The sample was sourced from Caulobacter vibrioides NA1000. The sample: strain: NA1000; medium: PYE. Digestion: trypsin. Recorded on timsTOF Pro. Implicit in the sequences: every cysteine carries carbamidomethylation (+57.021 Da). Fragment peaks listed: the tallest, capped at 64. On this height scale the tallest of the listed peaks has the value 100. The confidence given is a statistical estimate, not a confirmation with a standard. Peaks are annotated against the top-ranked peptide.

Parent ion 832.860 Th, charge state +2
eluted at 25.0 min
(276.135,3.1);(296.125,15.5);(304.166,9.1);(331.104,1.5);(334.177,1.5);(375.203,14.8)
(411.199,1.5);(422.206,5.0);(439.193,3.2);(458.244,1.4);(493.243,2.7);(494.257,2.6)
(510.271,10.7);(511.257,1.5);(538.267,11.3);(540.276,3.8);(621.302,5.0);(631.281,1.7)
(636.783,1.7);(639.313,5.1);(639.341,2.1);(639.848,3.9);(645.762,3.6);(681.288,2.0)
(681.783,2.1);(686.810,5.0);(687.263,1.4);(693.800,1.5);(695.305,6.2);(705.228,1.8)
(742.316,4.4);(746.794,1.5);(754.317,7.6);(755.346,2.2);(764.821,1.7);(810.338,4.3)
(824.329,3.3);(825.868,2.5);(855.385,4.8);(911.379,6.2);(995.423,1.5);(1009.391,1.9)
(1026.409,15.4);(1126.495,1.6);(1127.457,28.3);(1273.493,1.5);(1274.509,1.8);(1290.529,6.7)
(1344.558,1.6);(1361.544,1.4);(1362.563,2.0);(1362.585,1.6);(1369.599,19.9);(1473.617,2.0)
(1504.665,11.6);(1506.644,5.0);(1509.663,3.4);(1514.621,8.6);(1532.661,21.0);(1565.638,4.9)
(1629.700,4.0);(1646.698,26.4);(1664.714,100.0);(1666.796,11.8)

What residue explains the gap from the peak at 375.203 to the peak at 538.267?
With a residue mass of 163.063, tyrosine (Y) matches the gap of 163.064.

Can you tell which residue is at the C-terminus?
Asparagine (N).

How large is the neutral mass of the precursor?
1663.705 Da, calculated as (m/z − 1.00728) × 2.

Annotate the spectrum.
296.125 = y2 +YN, 695.305 = y5 +REN, 810.338 = y6 +D, 911.379 = y7 +T, 1026.409 = y8 +D, 1127.457 = y9 +T, 1290.529 = y10 +Y, 645.762 = y10++, 1361.544 = y11 +A, 681.288 = y11++, 1565.638 = y13 +GF, 304.166 = b3 +VGF, 375.203 = b4 +A, 538.267 = b5 +Y, 639.313 = b6 +T, 855.385 = b8 +DT, 1126.495 = b10 +DR, 1369.599 = b12 +EN, 1532.661 = b13 +Y, 1009.391 = y8-NH3, 1273.493 = y10-NH3, 1344.558 = y11-NH3, 621.302 = b6-H2O, 510.271 = a5, 1504.665 = a13, 1664.714 = p, 276.135 = GFA internal, 439.193 = GFAY internal, 681.783 = y11++ 13C

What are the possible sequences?
VGFAYTDTDRENYN - 99%

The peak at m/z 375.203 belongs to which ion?
The m/z 375.203 peak is b4, meaning the first 4 residues (VGFA), charge 1+.